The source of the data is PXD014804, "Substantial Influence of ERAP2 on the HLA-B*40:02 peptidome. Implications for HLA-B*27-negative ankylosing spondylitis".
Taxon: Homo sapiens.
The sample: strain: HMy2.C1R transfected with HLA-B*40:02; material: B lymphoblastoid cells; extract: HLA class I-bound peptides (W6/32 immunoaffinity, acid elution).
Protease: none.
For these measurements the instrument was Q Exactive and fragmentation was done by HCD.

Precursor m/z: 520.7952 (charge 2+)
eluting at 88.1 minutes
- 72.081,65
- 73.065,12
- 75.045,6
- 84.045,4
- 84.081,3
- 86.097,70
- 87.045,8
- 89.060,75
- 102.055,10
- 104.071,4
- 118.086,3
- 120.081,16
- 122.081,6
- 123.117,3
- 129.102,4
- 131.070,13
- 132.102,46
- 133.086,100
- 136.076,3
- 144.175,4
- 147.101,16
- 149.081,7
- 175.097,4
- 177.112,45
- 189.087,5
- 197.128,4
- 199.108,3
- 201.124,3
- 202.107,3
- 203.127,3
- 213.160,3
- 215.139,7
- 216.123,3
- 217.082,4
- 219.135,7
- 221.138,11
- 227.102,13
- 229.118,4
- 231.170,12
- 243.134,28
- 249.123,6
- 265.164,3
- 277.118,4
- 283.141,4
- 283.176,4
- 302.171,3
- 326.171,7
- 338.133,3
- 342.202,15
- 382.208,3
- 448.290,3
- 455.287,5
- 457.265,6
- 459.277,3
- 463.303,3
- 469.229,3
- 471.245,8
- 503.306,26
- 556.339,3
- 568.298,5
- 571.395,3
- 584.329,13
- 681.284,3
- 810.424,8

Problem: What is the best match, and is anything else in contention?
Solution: LEVIEPEVL - 90%

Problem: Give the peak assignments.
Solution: 72.081 [imm. V] | 84.045 [imm. E-H2O] | 86.097 [imm. L/I] | 102.055 [imm. E] | 132.102 [y1] | 213.160 [y2-H2O] | 215.139 [a2] | 231.170 [y2] | 243.134 [b2] | 326.171 [internal PEV] | 342.202 [b3] | 455.287 [b4] | 457.265 [y4] | 469.229 [internal IEPE] | 471.245 [internal EVIE] | 568.298 [y5-H2O] | 584.329 [b5] | 810.424 [b7]

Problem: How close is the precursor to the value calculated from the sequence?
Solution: By calculation the m/z is 520.7973, which means an error of -4.1 ppm.